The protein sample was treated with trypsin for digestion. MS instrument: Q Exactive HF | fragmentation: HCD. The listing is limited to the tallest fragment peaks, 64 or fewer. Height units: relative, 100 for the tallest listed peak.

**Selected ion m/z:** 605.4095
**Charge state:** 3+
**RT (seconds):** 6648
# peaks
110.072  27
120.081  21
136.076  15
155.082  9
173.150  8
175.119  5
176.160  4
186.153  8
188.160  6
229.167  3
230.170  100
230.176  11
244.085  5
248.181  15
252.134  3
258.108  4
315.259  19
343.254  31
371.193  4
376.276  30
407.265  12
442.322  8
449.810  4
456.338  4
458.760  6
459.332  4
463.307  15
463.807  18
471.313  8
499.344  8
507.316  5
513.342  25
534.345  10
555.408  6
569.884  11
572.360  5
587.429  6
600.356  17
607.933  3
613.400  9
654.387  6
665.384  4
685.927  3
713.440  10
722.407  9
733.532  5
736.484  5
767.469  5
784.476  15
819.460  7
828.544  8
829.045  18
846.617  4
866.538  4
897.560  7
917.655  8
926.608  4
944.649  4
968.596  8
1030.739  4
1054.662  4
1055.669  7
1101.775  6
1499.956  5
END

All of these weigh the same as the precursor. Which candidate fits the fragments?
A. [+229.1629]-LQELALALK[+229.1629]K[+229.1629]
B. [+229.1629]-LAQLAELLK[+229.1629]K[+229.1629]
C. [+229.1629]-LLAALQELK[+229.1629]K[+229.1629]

Final answer: A, [+229.1629]-LQELALALK[+229.1629]K[+229.1629]. b and y ions that find a matching peak: 16 for A, 6 for B and 7 for C.

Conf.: 99%
Assignments:
whole tag: 230.170
a1: 315.259
b1: 343.254
int(QEL): 371.193
y1: 376.276
y4++: 459.332
b2: 471.313
a3: 572.360
b3: 600.356
y7++: 607.933
b4: 713.440
y2: 733.532
y9++: 736.484
b5: 784.476
y3: 846.617
b6: 897.560
y4: 917.655
b7: 968.596
y5: 1030.739
y6: 1101.775
Apparently also in the isolation window: [+229.1629]-K[+229.1629]PELVISYLPPGMASK[+229.1629], charge 4, m/z 605.12; its peaks: y2 463.307, y3 534.345, y4 665.384, y5 722.407, y6 819.460, b4 926.608